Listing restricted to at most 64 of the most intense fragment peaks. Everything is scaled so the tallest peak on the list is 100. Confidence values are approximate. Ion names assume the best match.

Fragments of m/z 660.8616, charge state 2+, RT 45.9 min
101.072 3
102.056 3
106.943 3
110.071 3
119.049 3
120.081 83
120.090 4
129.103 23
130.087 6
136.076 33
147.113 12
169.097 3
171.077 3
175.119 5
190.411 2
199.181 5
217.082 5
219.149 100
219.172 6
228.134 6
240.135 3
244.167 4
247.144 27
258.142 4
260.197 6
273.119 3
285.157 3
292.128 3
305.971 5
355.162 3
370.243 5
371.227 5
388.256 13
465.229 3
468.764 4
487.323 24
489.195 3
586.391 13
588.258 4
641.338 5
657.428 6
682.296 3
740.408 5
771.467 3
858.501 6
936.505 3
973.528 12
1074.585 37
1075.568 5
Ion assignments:
ion	m/z
y1 +K	147.113
y2 +L	260.197
y3 +Q	388.256
y4 +V	487.323
y5 +V	586.391
y6 +A	657.428
y7 +N	771.467
y8 +S	858.501
y9 +D	973.528
y10 +T	1074.585
b2 +FV	247.144
y1-18	129.103
y1-17	130.087
y3-18	370.243
y3-17	371.227
a2	219.149
internal-TD	217.082
internal-VQ	228.134
internal-SNA	273.119
internal-NAV	285.157
imm. Q	101.072
imm. F	120.081
Assignment: FVTDSNAVVQLK, probability 99%
Modified residues: none | Cleavages seen: 10 of 11 | Source protein: Cytoskeleton-associated protein 5 (CKAP5, Q14008) | Location: 56-67 | Taxon: Homo sapiens | Neutral mass: 1319.709 Da

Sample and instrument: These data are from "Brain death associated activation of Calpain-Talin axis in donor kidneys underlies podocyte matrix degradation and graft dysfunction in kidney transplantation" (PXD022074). The sample comes from Homo sapiens. Sample conditions: run type: fraction series; material: kidney cortex biopsy, pooled; fraction: gel slice 05. The proteins had been digested by trypsin. The instrument in this experiment was Q Exactive HF.